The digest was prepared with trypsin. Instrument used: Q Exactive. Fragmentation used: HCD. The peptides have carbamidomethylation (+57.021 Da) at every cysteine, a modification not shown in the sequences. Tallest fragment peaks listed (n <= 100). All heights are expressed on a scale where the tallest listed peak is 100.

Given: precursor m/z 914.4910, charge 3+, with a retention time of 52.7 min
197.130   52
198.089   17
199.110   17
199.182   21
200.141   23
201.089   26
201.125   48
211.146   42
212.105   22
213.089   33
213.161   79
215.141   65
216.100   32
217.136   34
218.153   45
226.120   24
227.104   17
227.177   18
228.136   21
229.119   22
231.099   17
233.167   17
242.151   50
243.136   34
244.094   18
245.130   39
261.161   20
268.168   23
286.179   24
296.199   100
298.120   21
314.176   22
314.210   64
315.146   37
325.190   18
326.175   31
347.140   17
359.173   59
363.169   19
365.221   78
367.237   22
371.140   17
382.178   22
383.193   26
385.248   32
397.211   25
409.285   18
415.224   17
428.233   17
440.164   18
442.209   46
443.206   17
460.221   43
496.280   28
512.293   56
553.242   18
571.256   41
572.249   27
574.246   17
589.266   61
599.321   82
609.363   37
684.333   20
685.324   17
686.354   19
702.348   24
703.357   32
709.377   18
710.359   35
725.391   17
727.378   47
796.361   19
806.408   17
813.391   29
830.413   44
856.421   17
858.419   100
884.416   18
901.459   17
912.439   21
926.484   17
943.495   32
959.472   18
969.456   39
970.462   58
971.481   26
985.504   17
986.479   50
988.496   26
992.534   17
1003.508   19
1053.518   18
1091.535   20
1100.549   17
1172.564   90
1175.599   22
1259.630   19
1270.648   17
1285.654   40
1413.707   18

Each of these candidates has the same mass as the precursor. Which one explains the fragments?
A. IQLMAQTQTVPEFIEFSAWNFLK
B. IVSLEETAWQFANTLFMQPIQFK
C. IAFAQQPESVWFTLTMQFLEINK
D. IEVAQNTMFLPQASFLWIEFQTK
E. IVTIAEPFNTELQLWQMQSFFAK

E, i.e. IVTIAEPFNTELQLWQMQSFFAK.

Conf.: confident, 99%
Annotated peaks: y7 = 858.419; b3-H2O = 296.199; y9 = 1172.564; y5 = 599.321; b2 = 213.161; y3 = 365.221; b3 = 314.210; int PFNTE = 589.266; int PFN = 359.173; y4 = 512.293; y8 = 986.479; y2-NH3 = 201.125; y6 = 727.378; y2 = 218.153; int PFNT = 460.221; y10 = 1285.654; y8-NH3 = 969.456; b6-H2O = 609.363; y6-NH3 = 710.359; int VTIA = 385.248; int PFNTEL = 702.348; int TIA = 286.179; int TIA-H2O = 268.168; y2-H2O = 200.141; int SFF = 382.178; int IAE = 314.176; int FNT = 363.169; b4-H2O = 409.285; y11 = 1413.707; y6-H2O = 709.377; int TIAE = 415.224; int QLW = 428.233; int WQMQ = 574.246; int MQS = 347.140